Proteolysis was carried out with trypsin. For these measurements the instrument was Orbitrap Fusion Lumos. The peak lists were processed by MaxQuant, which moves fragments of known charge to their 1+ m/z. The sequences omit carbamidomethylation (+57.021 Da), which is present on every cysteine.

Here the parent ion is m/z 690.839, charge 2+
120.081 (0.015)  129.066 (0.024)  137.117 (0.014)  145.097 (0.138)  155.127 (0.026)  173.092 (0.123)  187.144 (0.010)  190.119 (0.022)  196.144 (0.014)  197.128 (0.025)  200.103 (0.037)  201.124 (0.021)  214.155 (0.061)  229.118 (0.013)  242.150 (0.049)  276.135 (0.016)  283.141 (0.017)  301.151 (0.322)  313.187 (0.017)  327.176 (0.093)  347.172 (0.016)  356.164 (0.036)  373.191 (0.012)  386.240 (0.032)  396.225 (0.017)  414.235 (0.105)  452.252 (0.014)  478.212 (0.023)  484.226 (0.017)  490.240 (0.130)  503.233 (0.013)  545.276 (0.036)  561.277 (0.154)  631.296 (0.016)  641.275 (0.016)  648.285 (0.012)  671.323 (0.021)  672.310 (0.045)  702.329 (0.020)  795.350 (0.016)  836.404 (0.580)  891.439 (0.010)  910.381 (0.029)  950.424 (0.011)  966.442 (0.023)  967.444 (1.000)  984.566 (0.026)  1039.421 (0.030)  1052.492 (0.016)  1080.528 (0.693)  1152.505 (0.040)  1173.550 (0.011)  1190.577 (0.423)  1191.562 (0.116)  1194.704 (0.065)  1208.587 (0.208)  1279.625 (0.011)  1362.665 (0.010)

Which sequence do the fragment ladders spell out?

The precursor at m/z 690.839, charge 2+, has a neutral mass of 1379.663 Da.

y ladder as read from the C-terminus, with water plus a proton (19.018) as the base:
y1 155.127: +136.109 = K(+8.01)
y3 327.176: +172.049 = a gap that fits D + G (order open)
y4 490.240: +163.064 = Y
y5 561.277: +71.037 = A
y7 836.404: +275.127 = a gap that fits F + Q, or K + M(+15.99) (order open)
y8 967.444: +131.040 = M
y9 1080.528: +113.084 = L/I
y10 1208.587: +128.059 = Q
y11 1279.625: +71.038 = A
Spacing between the final y ion and MH+: 101.05 = T

The b ladder begins at 1.007 (a proton) and is read from the N-terminus:
b2 173.092: +172.085 = a gap that fits A + T (order open)
b3 301.151: +128.059 = Q
b4 414.235: +113.084 = L/I
b5 545.276: +131.041 = M
b ion 891.439: +346.163 = a stretch of undetermined residues

So far the sequence reads TAQLM<gap 275.127>AY<gap 172.049>K[Label:13C(6)15N(2)], with masses in place of the unread parts. Read L as L or I.

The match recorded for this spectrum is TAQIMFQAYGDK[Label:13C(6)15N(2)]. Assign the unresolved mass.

Gap 275.127 -> FQ (275.127)
Gap 172.049 -> GD (172.048)
Peptide mass: 1379.663 Da (calculated).

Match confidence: firm, 99%
Marked peaks: [(120.081, "imm(F)"), (137.117, "y1-H2O"), (145.097, "a2"), (155.127, "y1"), (173.092, "b2"), (200.103, "internal AQ"), (214.155, "internal QI-CO"), (242.150, "internal QI"), (276.135, "internal FQ"), (283.141, "b3-H2O"), (301.151, "b3"), (313.187, "internal AQI"), (327.176, "y3"), (347.172, "internal FQA"), (373.191, "internal QIM"), (386.240, "a4"), (396.225, "b4-H2O"), (414.235, "b4"), (478.212, "internal MFQA"), (484.226, "y8^2+"), (490.240, "y4"), (545.276, "b5"), (561.277, "y5"), (671.323, "y6-H2O"), (672.310, "y6-NH3"), (836.404, "y7"), (891.439, "b8"), (950.424, "y8-NH3"), (967.444, "y8"), (1080.528, "y9"), (1190.577, "y10-H2O"), (1191.562, "y10-NH3"), (1208.587, "y10"), (1279.625, "y11")]